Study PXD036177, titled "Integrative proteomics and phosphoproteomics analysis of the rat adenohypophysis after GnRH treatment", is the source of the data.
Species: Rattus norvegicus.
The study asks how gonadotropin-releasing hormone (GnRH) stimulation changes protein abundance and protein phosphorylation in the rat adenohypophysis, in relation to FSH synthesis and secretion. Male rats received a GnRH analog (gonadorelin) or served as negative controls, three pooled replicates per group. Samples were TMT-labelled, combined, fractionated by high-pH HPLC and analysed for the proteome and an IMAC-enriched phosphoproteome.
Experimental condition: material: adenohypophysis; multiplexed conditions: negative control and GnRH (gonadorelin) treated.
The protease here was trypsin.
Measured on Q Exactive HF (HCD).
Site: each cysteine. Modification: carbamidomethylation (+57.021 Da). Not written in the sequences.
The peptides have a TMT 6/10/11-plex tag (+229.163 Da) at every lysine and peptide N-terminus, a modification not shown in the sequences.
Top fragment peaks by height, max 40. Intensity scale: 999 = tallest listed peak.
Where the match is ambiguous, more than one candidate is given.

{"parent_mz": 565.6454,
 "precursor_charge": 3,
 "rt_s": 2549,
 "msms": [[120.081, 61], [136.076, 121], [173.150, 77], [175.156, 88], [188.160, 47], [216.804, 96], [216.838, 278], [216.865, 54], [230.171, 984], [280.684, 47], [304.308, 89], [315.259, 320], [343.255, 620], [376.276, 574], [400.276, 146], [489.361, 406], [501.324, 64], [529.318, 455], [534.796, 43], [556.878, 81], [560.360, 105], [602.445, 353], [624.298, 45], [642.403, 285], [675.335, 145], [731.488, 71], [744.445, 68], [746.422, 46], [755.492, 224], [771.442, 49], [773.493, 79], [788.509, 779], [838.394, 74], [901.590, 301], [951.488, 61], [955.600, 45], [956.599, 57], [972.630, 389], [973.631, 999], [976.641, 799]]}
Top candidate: GICDYLPSPSK (prob. 90%)
PTMs: only the fixed ones
Formula: C70[13C]8H125N15[15N]2O22S
Mass error: +1.7 ppm
Backbone bonds with an ion: 6 of 10
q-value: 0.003
Marked peaks:
- 136.076: Imm-Y
- 230.171: whole tag
- 280.684: y3²⁺
- 376.276: y1
- 400.276: b2
- 560.360: y3
- 675.335: b4
- 744.445: y5
- 838.394: b5
- 951.488: b6